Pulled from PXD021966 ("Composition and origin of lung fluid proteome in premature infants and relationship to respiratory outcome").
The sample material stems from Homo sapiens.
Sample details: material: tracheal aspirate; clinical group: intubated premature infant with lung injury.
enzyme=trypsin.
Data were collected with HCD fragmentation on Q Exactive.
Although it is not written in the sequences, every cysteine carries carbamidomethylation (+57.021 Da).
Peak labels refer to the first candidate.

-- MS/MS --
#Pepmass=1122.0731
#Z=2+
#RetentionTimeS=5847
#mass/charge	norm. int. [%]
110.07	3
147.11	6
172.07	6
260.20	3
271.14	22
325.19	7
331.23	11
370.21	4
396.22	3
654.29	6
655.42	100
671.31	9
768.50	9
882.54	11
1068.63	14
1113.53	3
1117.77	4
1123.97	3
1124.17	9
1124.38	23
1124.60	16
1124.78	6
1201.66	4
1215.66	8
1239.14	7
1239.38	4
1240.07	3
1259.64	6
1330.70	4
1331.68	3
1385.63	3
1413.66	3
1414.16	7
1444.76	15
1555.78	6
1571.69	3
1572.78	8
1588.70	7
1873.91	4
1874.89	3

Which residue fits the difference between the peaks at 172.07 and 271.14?
Difference 99.07, in line with valine (V) (residue mass 99.07).

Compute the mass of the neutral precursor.
Evaluating 2 × (m/z − 1.00728) gives 2242.132 Da.

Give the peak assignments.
{"y(1)": 147.11, "y(2)": 260.20, "y(3)": 331.23, "y(6)": 655.42, "y(7)": 768.50, "y(8)": 882.54, "y(9)": 1068.63, "y(12)": 1444.76, "y(15)": 1873.91, "b(2)": 172.07, "b(3)": 271.14, "b(4)": 370.21, "b(6)": 671.31, "y(13)-NH3": 1555.78, "b(6)-NH3": 654.29, "b(13)-NH3": 1571.69, "int. NIP": 325.19, "int. PNLA": 396.22}

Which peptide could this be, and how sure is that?
GNVVDWQNDFWNIPNLALK
Match probability: 0.99